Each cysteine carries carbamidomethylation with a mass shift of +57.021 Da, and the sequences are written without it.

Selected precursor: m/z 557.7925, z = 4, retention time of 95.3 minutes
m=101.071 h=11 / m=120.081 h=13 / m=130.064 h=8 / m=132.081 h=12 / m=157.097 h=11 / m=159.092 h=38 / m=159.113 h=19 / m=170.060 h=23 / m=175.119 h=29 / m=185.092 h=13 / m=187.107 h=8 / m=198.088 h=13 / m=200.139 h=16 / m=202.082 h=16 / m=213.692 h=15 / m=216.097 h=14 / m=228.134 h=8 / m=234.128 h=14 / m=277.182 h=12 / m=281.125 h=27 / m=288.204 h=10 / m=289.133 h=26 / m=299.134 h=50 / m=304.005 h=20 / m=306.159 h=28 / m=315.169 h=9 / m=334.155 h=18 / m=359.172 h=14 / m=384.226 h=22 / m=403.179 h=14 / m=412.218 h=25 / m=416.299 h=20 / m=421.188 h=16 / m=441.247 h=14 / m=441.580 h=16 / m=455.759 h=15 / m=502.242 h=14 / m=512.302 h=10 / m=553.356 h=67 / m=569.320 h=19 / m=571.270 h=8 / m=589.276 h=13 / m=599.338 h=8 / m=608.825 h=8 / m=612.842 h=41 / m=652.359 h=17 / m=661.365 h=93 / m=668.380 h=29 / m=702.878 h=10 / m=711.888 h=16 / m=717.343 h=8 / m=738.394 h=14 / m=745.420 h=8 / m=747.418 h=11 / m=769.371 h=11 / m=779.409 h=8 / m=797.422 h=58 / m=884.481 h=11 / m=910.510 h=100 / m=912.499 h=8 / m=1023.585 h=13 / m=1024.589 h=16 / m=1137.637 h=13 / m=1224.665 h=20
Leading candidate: WFSVSQATPSNILEDHKIR (very high)
Share of listed intensity explained: 83%
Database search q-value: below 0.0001
Protein match: Small ribosomal subunit protein uS3 (rpsC, A0AAI8MLI8)
Residues: 22-40
Taxon: Helicobacter cinaedi
Observed mass: 2227.141 Da
Stretches of unproven order: W1-F2, V4-Q6
Peak labels:
m=101.071 h=11 = imm. Q / m=120.081 h=13 = imm. F / m=130.064 h=8 = ? / m=132.081 h=12 = ? / m=157.097 h=11 = int(PS-CO) / m=159.092 h=38 = imm. W / m=159.113 h=19 = int(SV-CO) / m=170.060 h=23 = ? / m=175.119 h=29 = y1 / m=185.092 h=13 = int(PS) / m=187.107 h=8 = int(SV) / m=198.088 h=13 = int(SQ-H2O) / m=200.139 h=16 = y3-NH3^2 / m=202.082 h=16 = int(SN) / m=213.692 h=15 = ? / m=216.097 h=14 = int(SQ) / m=228.134 h=8 = int(NI) / m=234.128 h=14 = ? / m=277.182 h=12 = y4^2 / m=281.125 h=27 = int(PSN-H2O) / m=288.204 h=10 = y2 / m=289.133 h=26 = ? / m=299.134 h=50 = int(PSN) / m=304.005 h=20 = ? / m=306.159 h=28 = a2 / m=315.169 h=9 = int(VSQ) / m=334.155 h=18 = b2 / m=359.172 h=14 = ? / m=384.226 h=22 = ? / m=403.179 h=14 = b3-H2O / m=412.218 h=25 = int(PSNI) / m=416.299 h=20 = y3 / m=421.188 h=16 = b3 / m=441.247 h=14 = y11^3 / m=441.580 h=16 = y11^3 M+1 / m=455.759 h=15 = y7^2 / m=502.242 h=14 = b4-H2O / m=512.302 h=10 = y8^2 / m=553.356 h=67 = y4 / m=569.320 h=19 = y9^2 / m=571.270 h=8 = ? / m=589.276 h=13 = b5-H2O / m=599.338 h=8 = ? / m=608.825 h=8 = ? / m=612.842 h=41 = y10^2 / m=652.359 h=17 = y11-H2O^2 / m=661.365 h=93 = y11^2 / m=668.380 h=29 = y5 / m=702.878 h=10 = y12-H2O^2 / m=711.888 h=16 = y12^2 / m=717.343 h=8 = b6-H2O / m=738.394 h=14 = y13-H2O^2 / m=745.420 h=8 = ? / m=747.418 h=11 = y13^2 / m=769.371 h=11 = ? / m=779.409 h=8 = y6-H2O / m=797.422 h=58 = y6 / m=884.481 h=11 = ? / m=910.510 h=100 = y7 / m=912.499 h=8 = ? / m=1023.585 h=13 = y8 / m=1024.589 h=16 = y8 M+1 / m=1137.637 h=13 = y9 / m=1224.665 h=20 = y10

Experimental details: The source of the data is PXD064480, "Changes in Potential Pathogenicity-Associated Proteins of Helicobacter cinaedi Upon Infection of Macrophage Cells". The biological material was derived from Helicobacter cinaedi CCUG 18818 = ATCC BAA-847. Sample conditions: strain: ATCC BAA-847. The protease here was trypsin. Instrument: Q Exactive HF.